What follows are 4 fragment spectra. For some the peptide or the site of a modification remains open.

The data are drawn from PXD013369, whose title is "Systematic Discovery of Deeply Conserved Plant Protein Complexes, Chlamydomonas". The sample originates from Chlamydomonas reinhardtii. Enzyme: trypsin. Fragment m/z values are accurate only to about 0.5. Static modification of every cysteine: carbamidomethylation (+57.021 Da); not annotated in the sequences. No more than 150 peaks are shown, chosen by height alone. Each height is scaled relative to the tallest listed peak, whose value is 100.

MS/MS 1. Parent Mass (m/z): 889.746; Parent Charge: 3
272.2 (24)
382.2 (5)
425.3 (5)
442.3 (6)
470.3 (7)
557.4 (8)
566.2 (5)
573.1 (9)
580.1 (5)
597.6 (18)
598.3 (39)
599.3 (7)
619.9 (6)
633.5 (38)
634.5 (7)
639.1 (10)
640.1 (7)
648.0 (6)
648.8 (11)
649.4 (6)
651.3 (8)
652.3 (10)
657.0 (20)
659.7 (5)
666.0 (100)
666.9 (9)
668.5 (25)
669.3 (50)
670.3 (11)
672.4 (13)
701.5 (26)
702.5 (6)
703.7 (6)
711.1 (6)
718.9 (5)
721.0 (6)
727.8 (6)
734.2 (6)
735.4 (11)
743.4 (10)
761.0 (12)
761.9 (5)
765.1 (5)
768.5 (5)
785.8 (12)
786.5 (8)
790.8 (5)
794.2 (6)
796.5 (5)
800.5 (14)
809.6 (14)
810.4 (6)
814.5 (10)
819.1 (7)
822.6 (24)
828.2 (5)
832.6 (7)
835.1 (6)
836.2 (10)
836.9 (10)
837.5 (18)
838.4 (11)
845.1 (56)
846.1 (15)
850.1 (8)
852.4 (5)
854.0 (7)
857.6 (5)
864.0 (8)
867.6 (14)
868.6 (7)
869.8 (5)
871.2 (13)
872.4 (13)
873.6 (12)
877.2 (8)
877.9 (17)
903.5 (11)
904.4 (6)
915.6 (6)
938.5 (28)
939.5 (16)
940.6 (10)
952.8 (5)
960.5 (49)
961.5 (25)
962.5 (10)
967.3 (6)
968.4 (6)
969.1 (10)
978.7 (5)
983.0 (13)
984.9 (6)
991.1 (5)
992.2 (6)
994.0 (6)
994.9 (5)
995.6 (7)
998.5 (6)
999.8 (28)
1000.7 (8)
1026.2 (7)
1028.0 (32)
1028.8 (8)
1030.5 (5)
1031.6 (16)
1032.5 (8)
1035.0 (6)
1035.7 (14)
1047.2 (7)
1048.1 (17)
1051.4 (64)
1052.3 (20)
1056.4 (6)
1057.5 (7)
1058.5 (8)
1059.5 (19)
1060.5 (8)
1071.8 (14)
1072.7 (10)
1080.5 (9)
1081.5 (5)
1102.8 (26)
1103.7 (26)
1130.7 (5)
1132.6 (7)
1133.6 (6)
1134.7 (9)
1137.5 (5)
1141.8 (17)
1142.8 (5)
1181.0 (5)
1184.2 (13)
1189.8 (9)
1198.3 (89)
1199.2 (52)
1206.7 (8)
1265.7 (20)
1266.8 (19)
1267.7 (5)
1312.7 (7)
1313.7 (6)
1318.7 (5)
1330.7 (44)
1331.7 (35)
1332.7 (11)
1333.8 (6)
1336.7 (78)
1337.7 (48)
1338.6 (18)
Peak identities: y2 272.2, b5-NH3 382.2, y4 442.3, b6 470.3, y5 557.4, b7 598.3, b7 isotope 599.3, b16(2+) 633.5, b8-NH3 652.3, y13(2+) 666.0, b8 or b17(2+) 669.3, y6 672.4, y14(2+) 701.5, y7 743.4, b10 837.5, b10 isotope 838.4, b21-H2O(2+) 845.1, b21(2+) 854.0, y8 903.5, y8 isotope 904.4, y20(2+) 915.6, y9 960.5, y9 isotope 961.5, y22(2+) 999.8, y10 1031.6, y10 isotope 1032.5, y23(2+) 1035.0, b13 1080.5, b13 isotope 1081.5, y11 1132.6, y11 isotope 1133.6, y25(2+) 1134.7, b14 1137.5, b27(2+) 1141.8, y26(2+) 1184.2, b28(2+) 1198.3, b16 1265.7, b16 isotope 1266.8, y13-H2O 1312.7, y13 1330.7, y13 isotope 1331.7, b17 1336.7, b17 isotope 1337.7
Candidate peptides:
1) QGGGVAQAPAGGEGGAAPTTAGCADDGLPR as its M+1 isotope, confident
Theoretical neutral mass: 2665.2151 Da
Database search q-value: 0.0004

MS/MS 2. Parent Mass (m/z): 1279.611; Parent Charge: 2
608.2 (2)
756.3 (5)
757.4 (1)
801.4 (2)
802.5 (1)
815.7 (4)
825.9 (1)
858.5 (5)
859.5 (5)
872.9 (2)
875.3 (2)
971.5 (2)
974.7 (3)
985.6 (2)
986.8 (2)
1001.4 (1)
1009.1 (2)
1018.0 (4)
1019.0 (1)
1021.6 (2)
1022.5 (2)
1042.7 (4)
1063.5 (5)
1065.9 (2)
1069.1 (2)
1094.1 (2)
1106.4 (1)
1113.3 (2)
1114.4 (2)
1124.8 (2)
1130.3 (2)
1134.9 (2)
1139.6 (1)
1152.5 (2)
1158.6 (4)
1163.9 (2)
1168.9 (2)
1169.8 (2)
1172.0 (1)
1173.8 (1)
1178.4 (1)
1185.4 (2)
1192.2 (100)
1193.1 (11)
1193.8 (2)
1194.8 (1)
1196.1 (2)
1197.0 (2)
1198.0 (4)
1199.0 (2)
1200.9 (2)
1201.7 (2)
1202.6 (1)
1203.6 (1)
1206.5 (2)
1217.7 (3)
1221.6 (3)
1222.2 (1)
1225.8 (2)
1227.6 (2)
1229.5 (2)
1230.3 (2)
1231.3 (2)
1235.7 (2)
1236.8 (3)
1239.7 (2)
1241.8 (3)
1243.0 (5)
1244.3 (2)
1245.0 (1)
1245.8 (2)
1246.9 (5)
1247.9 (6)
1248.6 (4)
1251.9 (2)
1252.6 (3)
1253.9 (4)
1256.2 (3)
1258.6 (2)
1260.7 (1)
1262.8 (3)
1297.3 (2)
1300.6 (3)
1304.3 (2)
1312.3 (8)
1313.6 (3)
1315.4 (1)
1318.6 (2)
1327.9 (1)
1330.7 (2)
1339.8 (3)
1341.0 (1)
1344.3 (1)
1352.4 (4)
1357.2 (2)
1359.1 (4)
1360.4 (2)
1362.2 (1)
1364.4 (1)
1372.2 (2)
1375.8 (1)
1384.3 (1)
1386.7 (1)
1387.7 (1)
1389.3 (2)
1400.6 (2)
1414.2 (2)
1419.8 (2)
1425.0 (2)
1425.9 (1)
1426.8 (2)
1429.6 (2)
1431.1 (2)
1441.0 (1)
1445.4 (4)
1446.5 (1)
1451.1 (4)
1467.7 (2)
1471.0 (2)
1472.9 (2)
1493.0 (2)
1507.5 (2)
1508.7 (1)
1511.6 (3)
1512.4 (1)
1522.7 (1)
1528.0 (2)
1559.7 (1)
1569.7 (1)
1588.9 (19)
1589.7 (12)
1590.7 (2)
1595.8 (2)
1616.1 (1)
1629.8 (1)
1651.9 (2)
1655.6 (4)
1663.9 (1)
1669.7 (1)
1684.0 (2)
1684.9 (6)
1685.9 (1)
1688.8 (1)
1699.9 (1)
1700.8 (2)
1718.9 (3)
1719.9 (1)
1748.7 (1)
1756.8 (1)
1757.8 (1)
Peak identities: y9 858.5, y10 971.5, y11 1042.7
Candidate peptides:
1) AQEAAAQAESEAAESAALGGAQLDAAR as its M+1 isotope, likely

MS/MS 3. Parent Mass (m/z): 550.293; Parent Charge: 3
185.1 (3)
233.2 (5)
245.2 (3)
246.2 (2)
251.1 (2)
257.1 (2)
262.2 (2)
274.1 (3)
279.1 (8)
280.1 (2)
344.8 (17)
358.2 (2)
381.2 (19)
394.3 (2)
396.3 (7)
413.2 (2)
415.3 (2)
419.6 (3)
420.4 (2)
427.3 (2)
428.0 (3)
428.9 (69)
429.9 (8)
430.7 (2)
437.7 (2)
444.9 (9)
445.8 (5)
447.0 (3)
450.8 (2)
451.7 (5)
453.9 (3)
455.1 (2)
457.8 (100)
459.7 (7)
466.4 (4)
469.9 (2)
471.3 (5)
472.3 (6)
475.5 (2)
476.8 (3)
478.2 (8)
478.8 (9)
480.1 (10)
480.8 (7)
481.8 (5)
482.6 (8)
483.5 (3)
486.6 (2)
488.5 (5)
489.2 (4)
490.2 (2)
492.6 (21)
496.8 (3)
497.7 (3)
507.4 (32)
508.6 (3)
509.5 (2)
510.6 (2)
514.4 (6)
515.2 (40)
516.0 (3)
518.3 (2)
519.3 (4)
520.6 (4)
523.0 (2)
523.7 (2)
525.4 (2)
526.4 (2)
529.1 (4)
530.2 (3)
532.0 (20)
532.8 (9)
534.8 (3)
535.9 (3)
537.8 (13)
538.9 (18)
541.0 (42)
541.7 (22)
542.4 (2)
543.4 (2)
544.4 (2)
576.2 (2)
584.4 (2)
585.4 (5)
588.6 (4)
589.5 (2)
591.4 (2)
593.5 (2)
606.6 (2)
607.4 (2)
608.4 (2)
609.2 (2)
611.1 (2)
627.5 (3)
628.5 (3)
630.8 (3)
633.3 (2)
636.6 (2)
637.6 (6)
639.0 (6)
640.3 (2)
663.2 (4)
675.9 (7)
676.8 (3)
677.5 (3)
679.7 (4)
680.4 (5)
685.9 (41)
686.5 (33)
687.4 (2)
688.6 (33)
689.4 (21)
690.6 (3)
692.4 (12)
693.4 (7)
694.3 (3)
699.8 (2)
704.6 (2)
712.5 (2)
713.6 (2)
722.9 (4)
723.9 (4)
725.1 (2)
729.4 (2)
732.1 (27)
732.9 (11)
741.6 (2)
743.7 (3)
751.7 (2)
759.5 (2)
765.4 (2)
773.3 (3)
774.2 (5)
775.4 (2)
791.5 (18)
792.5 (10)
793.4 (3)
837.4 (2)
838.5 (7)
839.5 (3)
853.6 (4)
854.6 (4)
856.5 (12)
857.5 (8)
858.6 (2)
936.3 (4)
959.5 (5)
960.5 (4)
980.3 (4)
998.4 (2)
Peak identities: b2 185.1, y6(2+) 344.8, y8(2+) 428.9, b8(2+) 444.9, y6 688.6, b6 692.4, b6 isotope 693.4, y13(2+) 732.1, y7 759.5, b7 791.5, b7 isotope 792.5, y8 856.5, y8 isotope 857.5, b9 959.5, b9 isotope 960.5
Candidate peptides:
1) AIWTGYVPAPTNQTK as its M+2 isotope, confident
Theoretical neutral mass: 1645.8464 Da
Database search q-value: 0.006

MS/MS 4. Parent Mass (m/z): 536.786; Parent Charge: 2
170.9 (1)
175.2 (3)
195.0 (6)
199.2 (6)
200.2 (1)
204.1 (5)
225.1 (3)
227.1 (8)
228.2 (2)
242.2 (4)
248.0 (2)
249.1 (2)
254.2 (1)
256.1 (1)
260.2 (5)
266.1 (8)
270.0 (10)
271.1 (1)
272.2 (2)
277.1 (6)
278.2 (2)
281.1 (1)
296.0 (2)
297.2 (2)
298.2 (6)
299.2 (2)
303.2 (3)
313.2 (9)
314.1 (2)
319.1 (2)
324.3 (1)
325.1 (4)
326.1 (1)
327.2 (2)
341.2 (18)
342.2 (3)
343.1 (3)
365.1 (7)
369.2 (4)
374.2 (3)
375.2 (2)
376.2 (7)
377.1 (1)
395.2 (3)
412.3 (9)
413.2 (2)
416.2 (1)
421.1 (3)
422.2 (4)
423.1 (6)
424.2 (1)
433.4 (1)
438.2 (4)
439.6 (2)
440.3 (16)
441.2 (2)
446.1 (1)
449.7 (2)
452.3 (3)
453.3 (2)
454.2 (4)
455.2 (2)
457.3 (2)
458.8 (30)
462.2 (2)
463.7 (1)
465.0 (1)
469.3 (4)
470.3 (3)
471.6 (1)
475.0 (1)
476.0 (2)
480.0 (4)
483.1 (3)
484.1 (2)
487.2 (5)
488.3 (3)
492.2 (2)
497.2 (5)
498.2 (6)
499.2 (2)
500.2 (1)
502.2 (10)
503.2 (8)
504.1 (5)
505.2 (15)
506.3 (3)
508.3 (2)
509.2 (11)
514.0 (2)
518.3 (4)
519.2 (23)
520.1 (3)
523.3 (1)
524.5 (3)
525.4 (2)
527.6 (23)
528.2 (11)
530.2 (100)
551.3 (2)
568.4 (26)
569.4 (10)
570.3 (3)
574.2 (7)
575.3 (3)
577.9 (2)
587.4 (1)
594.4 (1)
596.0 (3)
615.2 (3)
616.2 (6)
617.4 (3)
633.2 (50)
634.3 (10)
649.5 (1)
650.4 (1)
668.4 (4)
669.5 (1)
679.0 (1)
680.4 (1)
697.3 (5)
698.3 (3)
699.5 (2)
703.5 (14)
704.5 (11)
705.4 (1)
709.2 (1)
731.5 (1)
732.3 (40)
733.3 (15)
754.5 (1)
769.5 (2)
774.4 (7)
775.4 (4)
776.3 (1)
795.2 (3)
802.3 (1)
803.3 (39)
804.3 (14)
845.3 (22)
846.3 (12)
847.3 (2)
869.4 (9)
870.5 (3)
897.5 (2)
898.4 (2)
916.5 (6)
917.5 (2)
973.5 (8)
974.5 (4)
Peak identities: y2 204.1, a3 242.2, b3 270.0, a4 313.2, b4 341.2, y4 376.2, y4 isotope 377.1, a5 412.3, b5-H2O 422.2, b5 440.3, b5 isotope 441.2, y9(2+) 458.8, y5 505.2, y5 isotope 506.3, prec-H2O(2+) 527.6, b6 568.4, b6 isotope 569.4, y6-H2O 615.2, y6-NH3 616.2, y6-NH3 isotope 617.4, y6 633.2, y6 isotope 634.3, b7 697.3, b7 isotope 698.3, y7 732.3, y7 isotope 733.3, y8 803.3, y8 isotope 804.3, b9 869.4, b9 isotope 870.5, y9 916.5, y9 isotope 917.5, y10 973.5, y10 isotope 974.5
Candidate peptides:
1) VGLAVQEGN(deam)GK, confident
Theoretical neutral mass: 1071.5560 Da
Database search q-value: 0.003